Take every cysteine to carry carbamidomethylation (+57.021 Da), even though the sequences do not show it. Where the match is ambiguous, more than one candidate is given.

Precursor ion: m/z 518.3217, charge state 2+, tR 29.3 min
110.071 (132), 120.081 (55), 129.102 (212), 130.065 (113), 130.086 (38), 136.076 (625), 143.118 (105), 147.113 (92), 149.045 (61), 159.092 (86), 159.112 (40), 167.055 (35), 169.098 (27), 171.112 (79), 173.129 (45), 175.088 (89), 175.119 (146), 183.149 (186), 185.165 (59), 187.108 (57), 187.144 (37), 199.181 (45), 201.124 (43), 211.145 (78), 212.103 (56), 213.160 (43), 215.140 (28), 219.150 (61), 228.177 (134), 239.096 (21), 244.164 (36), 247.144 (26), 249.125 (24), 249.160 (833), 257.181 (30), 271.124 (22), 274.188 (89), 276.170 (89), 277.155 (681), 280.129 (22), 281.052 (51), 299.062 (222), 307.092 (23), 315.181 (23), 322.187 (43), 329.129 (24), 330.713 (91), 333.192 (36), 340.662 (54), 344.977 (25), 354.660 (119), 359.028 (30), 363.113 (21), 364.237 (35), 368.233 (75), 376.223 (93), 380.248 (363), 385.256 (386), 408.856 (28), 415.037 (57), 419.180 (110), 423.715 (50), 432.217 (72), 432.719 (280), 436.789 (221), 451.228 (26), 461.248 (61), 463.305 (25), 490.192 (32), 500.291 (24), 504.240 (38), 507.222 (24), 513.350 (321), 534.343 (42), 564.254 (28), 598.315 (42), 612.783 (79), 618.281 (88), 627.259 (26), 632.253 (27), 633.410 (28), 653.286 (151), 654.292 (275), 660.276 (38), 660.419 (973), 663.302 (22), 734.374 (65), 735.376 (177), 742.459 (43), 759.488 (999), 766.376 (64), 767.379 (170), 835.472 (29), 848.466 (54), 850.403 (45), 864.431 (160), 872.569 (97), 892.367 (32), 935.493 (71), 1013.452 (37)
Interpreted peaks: 120.081: F immonium; 136.076: Y immonium; 175.119: y1; 183.149: int(PL-CO); 185.165: int(LV-CO); 211.145: int(PL); 213.160: int(LV); 219.150: int(VF-CO); 247.144: int(VF); 249.160: a2; 257.181: y4(2+); 276.170: int(FK); 277.155: b2; 330.713: y5(2+); 368.233: y3-NH3; 376.223: b3; 380.248: y6(2+); 385.256: y3; 436.789: y7(2+); 513.350: y4; 660.419: y5; 742.459: y6-NH3; 759.488: y6; 872.569: y7
Proposed peptide: YLVFKPLR
Confidence: 0.99
PTMs: none
Molecular formula: C52H82N12O10
Mass error: +1.1 ppm
Explained intensity: 57%
Observed mass: 1034.629 Da
Order not fixed by the main ion series: P6-L7

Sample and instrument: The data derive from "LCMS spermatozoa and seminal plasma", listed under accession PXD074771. Sample: Equus caballus. Conditions of this sample: material: seminal plasma. Proteolytic enzyme: trypsin. Peptides were fragmented with HCD and the spectra were recorded on Q Exactive HF.